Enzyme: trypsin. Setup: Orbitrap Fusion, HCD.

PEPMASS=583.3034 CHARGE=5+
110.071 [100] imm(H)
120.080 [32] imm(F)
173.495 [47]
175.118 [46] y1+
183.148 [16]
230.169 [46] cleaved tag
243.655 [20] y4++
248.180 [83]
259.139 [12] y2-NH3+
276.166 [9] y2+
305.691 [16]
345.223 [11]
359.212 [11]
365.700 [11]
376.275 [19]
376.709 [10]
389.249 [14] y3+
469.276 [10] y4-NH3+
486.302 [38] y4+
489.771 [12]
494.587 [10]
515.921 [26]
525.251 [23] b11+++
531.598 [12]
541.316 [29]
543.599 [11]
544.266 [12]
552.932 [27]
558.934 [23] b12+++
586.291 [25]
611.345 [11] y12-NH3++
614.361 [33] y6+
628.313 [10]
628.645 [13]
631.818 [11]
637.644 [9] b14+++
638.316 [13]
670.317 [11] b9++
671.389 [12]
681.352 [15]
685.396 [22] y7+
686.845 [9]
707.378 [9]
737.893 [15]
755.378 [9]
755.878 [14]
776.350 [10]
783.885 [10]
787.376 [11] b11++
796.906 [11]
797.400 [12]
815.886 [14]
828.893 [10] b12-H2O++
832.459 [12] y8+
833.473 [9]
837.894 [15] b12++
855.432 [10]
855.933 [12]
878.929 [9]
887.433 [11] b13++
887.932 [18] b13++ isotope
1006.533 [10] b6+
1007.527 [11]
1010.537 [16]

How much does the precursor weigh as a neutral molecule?
2911.481 Da, the result of (m/z minus 1.00728) times 5.

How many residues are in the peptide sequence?
A total of 24 residues.

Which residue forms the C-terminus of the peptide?
Arginine, R.

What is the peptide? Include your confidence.
[TMT6plex]-C[Carbamidomethyl]TYRPVM[Oxidation]EGPHTVHVAFAGAPITR
Assignment confidence: 0.99